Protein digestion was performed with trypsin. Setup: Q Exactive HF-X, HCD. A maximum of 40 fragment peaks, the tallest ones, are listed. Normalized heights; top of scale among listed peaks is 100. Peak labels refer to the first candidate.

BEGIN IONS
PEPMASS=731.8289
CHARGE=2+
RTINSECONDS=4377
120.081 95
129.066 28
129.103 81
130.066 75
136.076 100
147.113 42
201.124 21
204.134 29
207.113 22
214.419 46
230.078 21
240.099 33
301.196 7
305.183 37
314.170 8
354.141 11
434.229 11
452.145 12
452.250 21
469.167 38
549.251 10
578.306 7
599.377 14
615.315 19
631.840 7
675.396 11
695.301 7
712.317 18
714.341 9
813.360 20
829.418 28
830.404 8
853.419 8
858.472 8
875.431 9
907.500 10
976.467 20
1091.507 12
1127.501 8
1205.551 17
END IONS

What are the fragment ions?
120.081  imm F
129.103  y1-H2O
136.076  imm Y
147.113  y1
204.134  y2
230.078  internal ND
240.099  b2-H2O
305.183  y3
354.141  b3-H2O
452.250  y4
469.167  b4-H2O
615.315  y5
829.418  y7
1091.507  y9
1205.551  y10

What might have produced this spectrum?
EQNDFVDYFTGK
Reliability: almost certain, 99%

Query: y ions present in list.
y1, y2, y3, y4, y5, y7, y9 and y10.

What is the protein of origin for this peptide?
RNA lariat debranching enzyme, putative (PF3D7_1340600, A0A5K1K8J0), residues 61 to 72.